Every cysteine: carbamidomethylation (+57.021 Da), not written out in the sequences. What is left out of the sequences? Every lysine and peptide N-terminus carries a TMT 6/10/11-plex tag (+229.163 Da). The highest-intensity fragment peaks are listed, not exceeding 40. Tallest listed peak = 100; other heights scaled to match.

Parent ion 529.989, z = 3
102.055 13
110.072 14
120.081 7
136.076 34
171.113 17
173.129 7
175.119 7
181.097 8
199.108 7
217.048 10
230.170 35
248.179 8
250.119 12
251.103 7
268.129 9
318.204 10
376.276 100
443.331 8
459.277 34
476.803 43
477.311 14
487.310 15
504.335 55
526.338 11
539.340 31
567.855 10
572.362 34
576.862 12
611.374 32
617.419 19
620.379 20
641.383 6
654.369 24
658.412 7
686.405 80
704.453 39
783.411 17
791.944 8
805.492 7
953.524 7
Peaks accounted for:
mz,ion
171.113,int PT-CO
181.097,int PT-H2O
199.108,int PT
230.170,tag ion
376.276,y1
459.277,b2
487.310,y2-NH3
504.335,y2
572.362,b3
617.419,y3
658.412,a4
686.405,b4
704.453,y4
805.492,y5
953.524,b7-H2O
Putative IDs:
1) TQLNPTSLQK | near certain
PTMs: only the fixed ones; Theoretical neutral mass: 1586.9398 Da; Intensity explained: 55%; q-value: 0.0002; Precursor neutral mass: 1586.945 Da; Stretches of unproven order: T1-Q2

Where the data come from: Origin (species): Rattus norvegicus. Sample conditions: material: adenohypophysis; multiplexed conditions: negative control and GnRH (gonadorelin) treated. Proteins were proteolysed with trypsin. Acquisition details: instrument Q Exactive HF, fragmentation HCD.